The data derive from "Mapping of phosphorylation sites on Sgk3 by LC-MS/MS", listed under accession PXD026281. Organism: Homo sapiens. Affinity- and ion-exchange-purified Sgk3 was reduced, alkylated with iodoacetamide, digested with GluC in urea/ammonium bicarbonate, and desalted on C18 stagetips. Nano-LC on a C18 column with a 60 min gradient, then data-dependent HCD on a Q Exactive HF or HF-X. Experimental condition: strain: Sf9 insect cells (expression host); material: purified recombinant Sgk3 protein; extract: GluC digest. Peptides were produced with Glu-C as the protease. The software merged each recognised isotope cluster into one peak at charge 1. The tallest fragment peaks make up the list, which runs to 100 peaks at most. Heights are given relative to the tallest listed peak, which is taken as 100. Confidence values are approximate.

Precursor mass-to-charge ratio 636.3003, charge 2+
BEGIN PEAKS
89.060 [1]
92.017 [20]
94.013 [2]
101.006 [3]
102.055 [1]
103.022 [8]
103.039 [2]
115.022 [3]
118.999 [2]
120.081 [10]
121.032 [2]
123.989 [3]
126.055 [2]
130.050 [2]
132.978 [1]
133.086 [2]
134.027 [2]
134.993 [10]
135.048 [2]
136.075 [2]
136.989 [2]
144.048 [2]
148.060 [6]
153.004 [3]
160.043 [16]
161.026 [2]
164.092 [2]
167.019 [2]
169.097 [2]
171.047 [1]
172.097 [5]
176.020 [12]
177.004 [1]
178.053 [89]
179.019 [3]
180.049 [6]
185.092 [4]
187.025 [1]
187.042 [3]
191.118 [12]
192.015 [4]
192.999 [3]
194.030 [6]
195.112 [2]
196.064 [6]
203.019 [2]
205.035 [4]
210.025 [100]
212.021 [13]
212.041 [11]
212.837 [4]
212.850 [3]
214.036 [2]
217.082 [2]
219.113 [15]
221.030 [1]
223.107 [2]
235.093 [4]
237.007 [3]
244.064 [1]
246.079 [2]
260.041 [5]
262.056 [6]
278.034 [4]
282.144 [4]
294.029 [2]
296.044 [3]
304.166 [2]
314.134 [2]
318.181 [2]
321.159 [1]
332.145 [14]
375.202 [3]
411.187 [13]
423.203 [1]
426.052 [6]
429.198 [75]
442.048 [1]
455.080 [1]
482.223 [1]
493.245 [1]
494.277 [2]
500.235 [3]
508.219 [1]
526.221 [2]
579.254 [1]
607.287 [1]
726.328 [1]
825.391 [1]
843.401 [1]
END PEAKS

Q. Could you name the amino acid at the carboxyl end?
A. E = glutamate.

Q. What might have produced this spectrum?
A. AFVGFSYAPPSE
Reliability: very high

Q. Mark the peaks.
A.
  148.060 y1
  235.093 y2
  332.145 y3
  429.198 y4
  500.235 y5
  219.113 b2
  318.181 b3
  375.202 b4
  843.401 b8
  130.050 y1-H2O
  217.082 y2-H2O
  314.134 y3-H2O
  411.187 y4-H2O
  482.223 y5-H2O
  825.391 b8-H2O
  191.118 a2
  282.144 internal PPS
  304.166 internal FVG
  102.055 imm E
  120.081 imm F
  136.075 imm Y

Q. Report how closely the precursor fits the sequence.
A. The expected m/z is 636.3008, making the error -0.8 ppm.